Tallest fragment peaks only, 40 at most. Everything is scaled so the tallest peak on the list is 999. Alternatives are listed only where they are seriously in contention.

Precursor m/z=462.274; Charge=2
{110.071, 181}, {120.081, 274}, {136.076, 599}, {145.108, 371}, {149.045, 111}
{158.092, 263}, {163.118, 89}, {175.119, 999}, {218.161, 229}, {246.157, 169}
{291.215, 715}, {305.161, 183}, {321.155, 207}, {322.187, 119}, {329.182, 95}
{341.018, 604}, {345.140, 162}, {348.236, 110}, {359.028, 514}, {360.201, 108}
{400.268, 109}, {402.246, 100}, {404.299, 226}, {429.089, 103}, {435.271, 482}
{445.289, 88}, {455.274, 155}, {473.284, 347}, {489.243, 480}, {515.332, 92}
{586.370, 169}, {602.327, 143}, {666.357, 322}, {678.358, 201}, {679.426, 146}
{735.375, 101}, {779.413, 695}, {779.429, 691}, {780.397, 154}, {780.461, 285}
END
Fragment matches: 175.119 (y1 +R), 402.246 (b3 +(+144.10)-SLG), 473.284 (b4 +A), 586.370 (b5 +L), 158.092 (y1-NH3), 321.155 (y2-NH3), 455.274 (b4-H2O), 445.289 (a4), 136.076 (imm Y), 145.108 (tag ion)
Best match: (+144.10)-SLGALYR 45%; alternatively (+144.10)-GASLIYR 10%
Another sequence also explains some of the peaks.
Measured neutral mass: 922.533 Da

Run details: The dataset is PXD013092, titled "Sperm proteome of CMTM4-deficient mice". Sampled organism(s): Mus musculus. Sample conditions: material: sperm; itraq mix: Cmtm4 knockout and wild type. Peptides were produced with trypsin as the protease. MS used: Q Exactive.